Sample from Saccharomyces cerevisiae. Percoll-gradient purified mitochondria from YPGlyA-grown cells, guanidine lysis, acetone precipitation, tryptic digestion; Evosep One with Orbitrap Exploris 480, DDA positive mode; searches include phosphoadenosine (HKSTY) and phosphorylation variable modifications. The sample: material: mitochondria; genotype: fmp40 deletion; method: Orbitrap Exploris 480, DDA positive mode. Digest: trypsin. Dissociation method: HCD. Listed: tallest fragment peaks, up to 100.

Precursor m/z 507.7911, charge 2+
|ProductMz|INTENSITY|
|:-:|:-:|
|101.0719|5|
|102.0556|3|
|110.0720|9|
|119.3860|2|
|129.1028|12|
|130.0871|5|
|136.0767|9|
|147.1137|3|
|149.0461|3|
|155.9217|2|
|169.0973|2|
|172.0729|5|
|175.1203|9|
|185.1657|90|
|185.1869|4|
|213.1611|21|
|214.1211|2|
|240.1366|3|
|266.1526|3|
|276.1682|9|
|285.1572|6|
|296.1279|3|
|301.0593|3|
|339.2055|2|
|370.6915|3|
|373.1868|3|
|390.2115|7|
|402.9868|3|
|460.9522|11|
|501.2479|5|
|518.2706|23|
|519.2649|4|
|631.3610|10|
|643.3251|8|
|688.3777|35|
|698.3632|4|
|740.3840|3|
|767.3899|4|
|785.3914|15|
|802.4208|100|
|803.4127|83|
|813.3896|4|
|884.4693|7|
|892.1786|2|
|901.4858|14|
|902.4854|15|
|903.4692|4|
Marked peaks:
- 101.0719: imm. Q
- 172.0729: int. NG
- 175.1203: y1+
- 185.1657: a2+
- 213.1611: b2+
- 214.1211: int. VN
- 276.1682: y2+
- 285.1572: int. NGL
- 373.1868: y3-NH3+
- 390.2115: y3+
- 501.2479: y4-NH3+
- 518.2706: y4+
- 631.3610: y5+
- 688.3777: y6+
- 785.3914: y7-NH3+
- 802.4208: y7+
- 884.4693: y8-NH3+
- 901.4858: y8+
- 902.4854: y8+ iso1
Ranking: {"IVNGLQNTR": "99%"}
Modifications: none | Chemical formula: C42H75N15O14 | Theoretical neutral mass: 1013.5618 Da | Mass error: +5.8 ppm | Matched intensity: 65% | Cleavages seen: 8 of 8 | Source protein: Mitochondrial import inner membrane translocase subunit TIM8 (TIM8, P57744) | Position in protein: 79-87 | Order not shown by the fragments: none